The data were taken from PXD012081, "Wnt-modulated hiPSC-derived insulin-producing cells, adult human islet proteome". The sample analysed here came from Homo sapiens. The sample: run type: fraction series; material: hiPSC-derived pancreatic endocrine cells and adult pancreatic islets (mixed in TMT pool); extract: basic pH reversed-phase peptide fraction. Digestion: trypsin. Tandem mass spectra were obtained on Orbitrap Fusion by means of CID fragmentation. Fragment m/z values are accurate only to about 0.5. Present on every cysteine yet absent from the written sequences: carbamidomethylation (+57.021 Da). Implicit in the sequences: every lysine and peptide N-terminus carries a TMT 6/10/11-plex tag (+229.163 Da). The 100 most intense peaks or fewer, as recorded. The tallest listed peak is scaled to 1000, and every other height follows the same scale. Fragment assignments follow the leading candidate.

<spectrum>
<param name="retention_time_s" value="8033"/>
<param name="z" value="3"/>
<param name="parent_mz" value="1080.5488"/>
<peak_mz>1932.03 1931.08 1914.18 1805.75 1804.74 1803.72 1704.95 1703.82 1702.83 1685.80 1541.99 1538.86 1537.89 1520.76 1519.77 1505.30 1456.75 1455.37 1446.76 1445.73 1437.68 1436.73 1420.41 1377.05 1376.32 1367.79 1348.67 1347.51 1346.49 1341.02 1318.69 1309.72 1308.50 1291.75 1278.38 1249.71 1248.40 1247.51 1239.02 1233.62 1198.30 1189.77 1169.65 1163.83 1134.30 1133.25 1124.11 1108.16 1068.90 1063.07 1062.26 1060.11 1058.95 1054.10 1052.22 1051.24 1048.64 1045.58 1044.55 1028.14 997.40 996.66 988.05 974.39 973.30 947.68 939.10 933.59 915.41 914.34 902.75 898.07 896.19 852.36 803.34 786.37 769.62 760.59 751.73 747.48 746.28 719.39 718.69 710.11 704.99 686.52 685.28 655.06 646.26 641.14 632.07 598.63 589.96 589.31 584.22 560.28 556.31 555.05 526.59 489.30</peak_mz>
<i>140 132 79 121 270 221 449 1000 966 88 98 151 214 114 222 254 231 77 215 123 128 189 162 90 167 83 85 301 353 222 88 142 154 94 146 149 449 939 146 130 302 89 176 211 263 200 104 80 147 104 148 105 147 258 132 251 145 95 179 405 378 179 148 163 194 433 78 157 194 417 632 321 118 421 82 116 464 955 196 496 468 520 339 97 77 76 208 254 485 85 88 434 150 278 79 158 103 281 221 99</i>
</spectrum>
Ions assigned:
489.30	y(5)
555.05	b(9)++
556.31	b(4)
560.28	y(6)
598.63	b(10)++
655.06	b(11)++
685.28	b(5)
718.69	b(12)++
746.28	y(7)
769.62	b(13)++
786.37	b(6)
803.34	y(15)++
852.36	y(16)++ or y(24)+++
898.07	b(15)++
902.75	y(17)++
914.34	b(7)
915.41	b(7) M+1
947.68	b(16)++ or y(27)+++
973.30	y(10)
988.05	b(17)-H2O++
997.40	b(17)++
1054.10	b(18)++
1134.30	b(19)++
1163.83	y(22)++
1169.65	b(20)++
1198.30	b(21)++
1247.51	y(12)
1248.40	y(12) M+1
1278.38	y(24)++
1308.50	b(11)
1341.02	b(23)++
1346.49	y(13)
1347.51	y(13) M+1
1376.32	b(24)++
1436.73	b(12)
1437.68	b(12) M+1
1445.73	y(14)
1455.37	b(26)++
1519.77	b(13)-H2O
1520.76	b(13)-H2O M+1
1537.89	b(13)
1538.86	b(13) M+1
1702.83	y(16)
1703.82	y(16) M+1
1803.72	y(17)
1804.74	y(17) M+1
Call: VAGVETQHGSIQTPCVVNCAGVWASAVGR, 0.99
Mods: only the fixed ones; Elemental formula: C135[13C]4H224N41[15N]O43S2; Calculated mass: 3238.6178 Da; Mass error: +2.1 ppm; Backbone bonds with an ion: 21 of 28; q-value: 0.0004; Protein: Sarcosine dehydrogenase, mitochondrial (SARDH, Q9UL12); Neutral mass: 3238.625 Da; Stretches of unproven order: V1-V4, H8-G9, S25-A26, V27-R29